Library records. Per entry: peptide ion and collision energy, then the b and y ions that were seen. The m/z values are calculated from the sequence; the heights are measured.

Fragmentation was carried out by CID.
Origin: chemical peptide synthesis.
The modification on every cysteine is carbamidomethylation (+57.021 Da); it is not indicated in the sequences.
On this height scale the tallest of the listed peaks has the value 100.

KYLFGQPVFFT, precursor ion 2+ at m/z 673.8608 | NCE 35
	267.134 | 34 <y2>
	292.166 | 1 <b2>
	369.203 | 1 <b6++>
	405.250 | 10 <b3>
	414.202 | 10 <y3>
	417.729 | 1 <b7++>
	467.263 | 1 <b8++>
	513.271 | 1 <y4>
	540.797 | 11 <b9++>
	552.318 | 22 <b4>
	609.340 | 19 <b5>
	610.324 | 71 <y5>
	614.332 | 100 <b10++>
	737.398 | 67 <b6>
	738.382 | 23 <y6>
	795.404 | 10 <y7>
	834.451 | 1 <b7>
	933.519 | 54 <b8>
	942.472 | 12 <y8>
	1055.556 | 2 <y9>
	1080.588 | 60 <b9>
	1218.619 | 1 <y10>
	1227.656 | 7 <b10>

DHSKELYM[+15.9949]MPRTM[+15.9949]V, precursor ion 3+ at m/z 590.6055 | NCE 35
	253.093 | 27 <b2>
	265.122 | 2 <y2>
	299.135 | 1 <b5++>
	310.165 | 5 <y5++>
	340.125 | 3 <b3>
	355.677 | 1 <b6++>
	366.169 | 3 <y3>
	375.685 | 2 <y6++>
	437.209 | 9 <b7++>
	449.203 | 4 <y7++>
	468.220 | 7 <b4>
	510.726 | 12 <b8++>
	522.270 | 7 <y4>
	530.735 | 21 <y8++>
	576.247 | 20 <b9++>
	597.263 | 1 <b5>
	619.323 | 79 <y5>
	624.773 | 1 <b10++>
	651.798 | 1 <y10++>
	702.824 | 4 <b11++>
	710.347 | 18 <b6>
	715.846 | 16 <y11++>
	750.364 | 44 <y6>
	753.347 | 6 <b12++>
	759.362 | 100 <y12++>
	826.865 | 29 <b13++>
	827.891 | 7 <y13++>
	873.410 | 6 <b7>
	897.399 | 17 <y7>
	1020.445 | 1 <b8>
	1060.462 | 2 <y8>
	1151.486 | 1 <b9>
	1173.547 | 1 <y9>
	1302.589 | 1 <y10>

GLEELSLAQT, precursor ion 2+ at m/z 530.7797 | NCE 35
	171.113 | 11 <b2>
	248.124 | 7 <y2>
	300.155 | 15 <b3>
	319.161 | 19 <y3>
	429.198 | 34 <b4>
	432.245 | 32 <y4>
	519.277 | 91 <y5>
	542.282 | 100 <b5>
	629.314 | 73 <b6>
	632.361 | 20 <y6>
	742.398 | 70 <b7>
	761.404 | 12 <y7>
	813.435 | 19 <b8>
	890.447 | 9 <y8>
	941.494 | 8 <b9>
	1003.531 | 1 <y9>

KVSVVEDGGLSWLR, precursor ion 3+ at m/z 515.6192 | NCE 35
	158.105 | 1 <b3++>
	175.119 | 8 <y1>
	228.171 | 2 <b2>
	237.645 | 1 <y3++>
	257.173 | 1 <b5++>
	281.161 | 20 <y4++>
	288.203 | 18 <y2>
	315.203 | 3 <b3>
	321.695 | 3 <b6++>
	337.703 | 8 <y5++>
	366.214 | 3 <y6++>
	379.208 | 4 <b7++>
	394.724 | 5 <y7++>
	407.719 | 7 <b8++>
	414.271 | 10 <b4>
	436.230 | 6 <b9++>
	452.238 | 10 <y8++>
	474.282 | 38 <y3>
	492.772 | 39 <b10++>
	513.340 | 1 <b5>
	536.288 | 19 <b11++>
	561.314 | 100 <y4>
	566.293 | 5 <y10++>
	615.828 | 3 <y11++>
	629.327 | 15 <b12++>
	642.382 | 14 <b6>
	659.344 | 2 <y12++>
	674.398 | 8 <y5>
	685.869 | 7 <b13++>
	708.878 | 6 <y13++>
	731.420 | 7 <y6>
	757.409 | 5 <b7>
	788.441 | 4 <y7>
	814.430 | 5 <b8>
	871.452 | 10 <b9>
	903.468 | 3 <y8>
	984.536 | 7 <b10>
	1032.511 | 1 <y9>
	1071.568 | 1 <b11>
	1131.579 | 1 <y10>
	1257.647 | 1 <b12>

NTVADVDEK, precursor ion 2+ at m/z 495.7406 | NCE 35
	147.113 | 1 <y1>
	216.098 | 32 <b2>
	276.155 | 4 <y2>
	303.142 | 1 <y5++>
	315.166 | 26 <b3>
	386.203 | 9 <b4>
	388.195 | 4 <y7++>
	391.182 | 6 <y3>
	438.719 | 9 <y8++>
	490.251 | 3 <y4>
	501.230 | 1 <b5>
	600.299 | 3 <b6>
	605.278 | 15 <y5>
	676.315 | 100 <y6>
	715.326 | 5 <b7>
	775.383 | 78 <y7>
	844.368 | 2 <b8>
	876.431 | 2 <y8>

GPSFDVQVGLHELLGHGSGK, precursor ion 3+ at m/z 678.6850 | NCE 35
	242.114 | 4 <b3>
	243.127 | 2 <y5++>
	271.638 | 1 <y6++>
	291.166 | 1 <y3>
	328.180 | 1 <y7++>
	348.188 | 3 <y4>
	389.182 | 3 <b4>
	449.243 | 1 <y9++>
	485.247 | 2 <y5>
	504.209 | 6 <b5>
	517.773 | 9 <y10++>
	542.268 | 12 <y6>
	569.288 | 6 <b11++>
	574.315 | 5 <y11++>
	602.825 | 35 <y12++>
	603.277 | 35 <b6>
	633.809 | 14 <b12++>
	652.359 | 14 <y13++>
	655.352 | 14 <y7>
	716.389 | 26 <y14++>
	731.336 | 3 <b7>
	746.893 | 3 <b14++>
	765.923 | 56 <y15++>
	768.436 | 5 <y8>
	775.404 | 1 <b15++>
	830.404 | 6 <b8>
	872.444 | 2 <b17++>
	897.479 | 100 <y9>
	915.960 | 2 <b18++>
	944.471 | 2 <b19++>
	1000.510 | 1 <b10>
	1034.538 | 2 <y10>
	1137.569 | 1 <b11>
	1147.622 | 1 <y11>
	1204.643 | 2 <y12>
	1266.611 | 1 <b12>
	1303.712 | 1 <y13>
	1379.695 | 1 <b13>

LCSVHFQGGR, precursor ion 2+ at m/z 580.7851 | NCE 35
	175.119 | 2 <y1>
	232.140 | 1 <y2>
	274.122 | 17 <b2>
	289.162 | 13 <y3>
	299.144 | 1 <b5++>
	351.178 | 17 <y6++>
	361.154 | 10 <b3>
	400.712 | 6 <y7++>
	417.220 | 26 <y4>
	436.708 | 1 <b7++>
	444.228 | 31 <y8++>
	460.222 | 3 <b4>
	524.243 | 63 <y9++>
	564.289 | 70 <y5>
	597.281 | 20 <b5>
	701.348 | 100 <y6>
	744.350 | 16 <b6>
	800.416 | 24 <y7>
	872.408 | 18 <b7>
	887.448 | 79 <y8>
	929.430 | 2 <b8>
	986.451 | 5 <b9>
	1047.479 | 5 <y9>